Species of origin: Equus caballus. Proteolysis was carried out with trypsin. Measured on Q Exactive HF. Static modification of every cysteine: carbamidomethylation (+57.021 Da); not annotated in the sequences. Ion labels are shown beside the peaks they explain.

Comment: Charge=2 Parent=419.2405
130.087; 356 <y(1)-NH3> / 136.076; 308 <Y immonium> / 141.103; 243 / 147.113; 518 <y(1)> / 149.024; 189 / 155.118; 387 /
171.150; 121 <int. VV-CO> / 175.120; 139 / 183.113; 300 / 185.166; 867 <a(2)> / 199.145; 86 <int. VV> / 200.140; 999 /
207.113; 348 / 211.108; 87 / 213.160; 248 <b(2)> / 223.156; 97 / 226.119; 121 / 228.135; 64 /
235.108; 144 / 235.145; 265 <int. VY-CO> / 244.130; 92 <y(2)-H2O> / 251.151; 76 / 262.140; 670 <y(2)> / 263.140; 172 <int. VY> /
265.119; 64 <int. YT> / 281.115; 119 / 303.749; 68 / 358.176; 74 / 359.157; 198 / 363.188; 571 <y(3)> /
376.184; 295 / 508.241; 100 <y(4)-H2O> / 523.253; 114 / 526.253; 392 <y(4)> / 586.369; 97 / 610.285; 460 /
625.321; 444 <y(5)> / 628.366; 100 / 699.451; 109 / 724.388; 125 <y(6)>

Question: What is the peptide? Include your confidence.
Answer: IVVYTDK 0.99

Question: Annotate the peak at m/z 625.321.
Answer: The peak at m/z 625.321 is the ion y(5), which here means the last 5 residues (VYTDK), charge 1+.

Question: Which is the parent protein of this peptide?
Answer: Myelin protein P0 (MPZ, Q6WEB5), residues 30 to 36.

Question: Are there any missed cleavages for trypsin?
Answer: Missed sites: 0.